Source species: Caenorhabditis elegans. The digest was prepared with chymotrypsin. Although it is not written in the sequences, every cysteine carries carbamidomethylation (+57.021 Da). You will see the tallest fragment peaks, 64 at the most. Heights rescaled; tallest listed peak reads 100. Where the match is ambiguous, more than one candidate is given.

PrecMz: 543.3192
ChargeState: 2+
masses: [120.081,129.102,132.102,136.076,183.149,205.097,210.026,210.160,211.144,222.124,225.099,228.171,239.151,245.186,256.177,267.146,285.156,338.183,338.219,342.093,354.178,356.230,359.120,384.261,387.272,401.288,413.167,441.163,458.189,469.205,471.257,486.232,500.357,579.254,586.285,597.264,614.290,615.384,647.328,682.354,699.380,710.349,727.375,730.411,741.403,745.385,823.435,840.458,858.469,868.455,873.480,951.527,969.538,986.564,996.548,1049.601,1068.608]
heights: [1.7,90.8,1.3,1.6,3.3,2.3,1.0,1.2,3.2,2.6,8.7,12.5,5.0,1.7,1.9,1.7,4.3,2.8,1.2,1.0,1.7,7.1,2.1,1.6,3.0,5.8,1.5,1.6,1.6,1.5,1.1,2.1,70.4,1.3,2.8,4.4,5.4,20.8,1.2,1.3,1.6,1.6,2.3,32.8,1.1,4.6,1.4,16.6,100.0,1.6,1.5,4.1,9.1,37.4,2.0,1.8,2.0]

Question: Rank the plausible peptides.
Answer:
#1 VKQDDVRIL	firm

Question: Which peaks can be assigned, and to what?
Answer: [(132.102, "y1+"), (210.160, "b2-H2O+"), (211.144, "b2-NH3+"), (228.171, "b2+"), (245.186, "y2+"), (256.177, "internal VR"), (338.219, "b3-H2O+"), (356.230, "b3+"), (359.120, "internal QDD"), (384.261, "y3-NH3+"), (401.288, "y3+"), (458.189, "internal QDDV"), (471.257, "b4+"), (486.232, "internal DDVR"), (500.357, "y4+"), (586.285, "b5+"), (615.384, "y5+"), (730.411, "y6+"), (823.435, "b7-H2O+"), (840.458, "y7-H2O+"), (858.469, "y7+"), (969.538, "y8-NH3+"), (986.564, "y8+")]